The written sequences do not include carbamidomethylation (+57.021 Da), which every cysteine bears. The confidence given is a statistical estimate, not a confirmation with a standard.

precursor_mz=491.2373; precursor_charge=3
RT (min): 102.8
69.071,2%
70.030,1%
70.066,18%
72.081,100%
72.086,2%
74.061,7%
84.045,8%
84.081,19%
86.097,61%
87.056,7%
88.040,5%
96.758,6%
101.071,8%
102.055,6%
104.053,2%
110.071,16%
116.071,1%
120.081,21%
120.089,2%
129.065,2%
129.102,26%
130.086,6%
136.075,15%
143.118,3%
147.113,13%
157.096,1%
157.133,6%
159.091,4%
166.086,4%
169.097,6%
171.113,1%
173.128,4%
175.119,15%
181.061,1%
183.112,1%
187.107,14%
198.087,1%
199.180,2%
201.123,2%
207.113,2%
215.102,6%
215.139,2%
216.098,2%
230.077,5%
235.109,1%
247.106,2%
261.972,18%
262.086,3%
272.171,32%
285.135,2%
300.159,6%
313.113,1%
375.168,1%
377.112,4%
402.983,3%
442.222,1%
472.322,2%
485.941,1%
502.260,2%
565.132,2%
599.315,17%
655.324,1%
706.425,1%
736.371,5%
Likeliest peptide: VDNM[Oxidation]IFHPTEPR
Est. probability: 99%
Alternative assignments: nothing close
Elemental formula: C64H98N18O20S | Calculated monoisotopic mass: 1470.6925 Da | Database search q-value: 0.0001 | Observed mass: 1470.690 Da | Residues whose order the peaks leave open: V1-D2, N3-I5, T9-E10
Peak assignments:
m/z 70.066: immonium P
m/z 72.081: immonium V
m/z 74.061: immonium T
m/z 84.045: immonium E-H2O
m/z 86.097: immonium L/I
m/z 87.056: immonium N
m/z 88.040: immonium D
m/z 102.055: immonium E
m/z 104.053: immonium M
m/z 110.071: immonium H
m/z 120.081: immonium F
m/z 175.119: y1
m/z 187.107: a2
m/z 215.102: b2
m/z 230.077: int. DN
m/z 262.086: int. NM[Oxidation]
m/z 272.171: y2
m/z 285.135: int. FH
m/z 300.159: y5 2+
m/z 375.168: int. NM[Oxidation]I
m/z 377.112: int. DNM[Oxidation]
m/z 442.222: y7 2+
m/z 502.260: y4
m/z 599.315: y5
m/z 736.371: y6

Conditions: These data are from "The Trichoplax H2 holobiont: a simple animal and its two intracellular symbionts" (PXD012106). Biological source: Trichoplax sp. H2. Experimental condition: material: whole animals. Cleaved with trypsin. The spectra come from Q Exactive, and fragmentation was by HCD.